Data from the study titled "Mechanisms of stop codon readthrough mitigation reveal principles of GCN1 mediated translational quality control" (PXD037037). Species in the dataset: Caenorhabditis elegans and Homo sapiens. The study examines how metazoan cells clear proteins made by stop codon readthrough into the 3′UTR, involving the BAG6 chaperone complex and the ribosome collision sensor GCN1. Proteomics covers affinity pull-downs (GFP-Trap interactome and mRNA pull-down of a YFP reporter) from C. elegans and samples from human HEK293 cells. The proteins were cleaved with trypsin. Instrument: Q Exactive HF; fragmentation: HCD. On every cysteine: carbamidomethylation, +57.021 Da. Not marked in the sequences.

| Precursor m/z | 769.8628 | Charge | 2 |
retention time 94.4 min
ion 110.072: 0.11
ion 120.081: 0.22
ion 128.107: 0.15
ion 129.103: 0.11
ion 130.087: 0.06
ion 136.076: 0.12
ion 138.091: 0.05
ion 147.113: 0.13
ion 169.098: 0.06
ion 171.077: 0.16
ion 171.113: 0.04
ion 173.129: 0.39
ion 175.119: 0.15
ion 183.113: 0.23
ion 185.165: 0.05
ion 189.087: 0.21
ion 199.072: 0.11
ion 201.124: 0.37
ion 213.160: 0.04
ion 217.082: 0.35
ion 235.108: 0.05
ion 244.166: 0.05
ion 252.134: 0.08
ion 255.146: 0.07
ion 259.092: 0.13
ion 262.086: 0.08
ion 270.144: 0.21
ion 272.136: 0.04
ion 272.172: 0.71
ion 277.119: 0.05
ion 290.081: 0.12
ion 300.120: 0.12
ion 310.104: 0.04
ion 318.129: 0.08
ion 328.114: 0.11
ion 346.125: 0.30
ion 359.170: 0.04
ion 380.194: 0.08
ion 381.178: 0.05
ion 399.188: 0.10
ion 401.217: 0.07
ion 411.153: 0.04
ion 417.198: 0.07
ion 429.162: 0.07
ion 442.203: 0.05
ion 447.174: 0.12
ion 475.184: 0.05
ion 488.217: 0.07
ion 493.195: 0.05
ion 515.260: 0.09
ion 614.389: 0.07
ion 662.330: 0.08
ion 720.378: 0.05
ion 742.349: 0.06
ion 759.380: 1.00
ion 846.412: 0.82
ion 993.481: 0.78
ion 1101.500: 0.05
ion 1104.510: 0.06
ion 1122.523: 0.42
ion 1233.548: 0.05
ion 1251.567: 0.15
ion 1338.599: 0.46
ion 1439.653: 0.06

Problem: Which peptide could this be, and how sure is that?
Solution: VTSEEFSPFNEPR
Certainty: 0.99
Also possible: none found

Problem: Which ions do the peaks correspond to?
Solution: {"y1": 175.119, "y2": 272.172, "y3": 401.217, "y4": 515.260, "y5": 662.330, "y6": 759.380, "y6++": 380.194, "y7": 846.412, "y8": 993.481, "y9": 1122.523, "y10": 1251.567, "y11": 1338.599, "y12": 1439.653, "b2": 201.124, "b4": 417.198, "y2-NH3": 255.146, "y6-NH3": 742.349, "y9-H2O": 1104.510, "y10-H2O": 1233.548, "b2-H2O": 183.113, "b3-H2O": 270.144, "b4-H2O": 399.188, "a2": 173.129, "internal-TS-H2O": 171.077, "internal-TS": 189.087, "internal-SE-H2O": 199.072, "internal-SE": 217.082, "internal-FS": 235.108, "internal-EE": 259.092, "internal-EF": 277.119, "internal-TSE-H2O": 300.120, "internal-TSE": 318.129, "internal-SEE-H2O": 328.114, "internal-SEE": 346.125, "internal-PFN": 359.170, "internal-TSEE": 447.174, "internal-PFNE": 488.217, "internal-SEEF": 493.195, "immonium F": 120.081}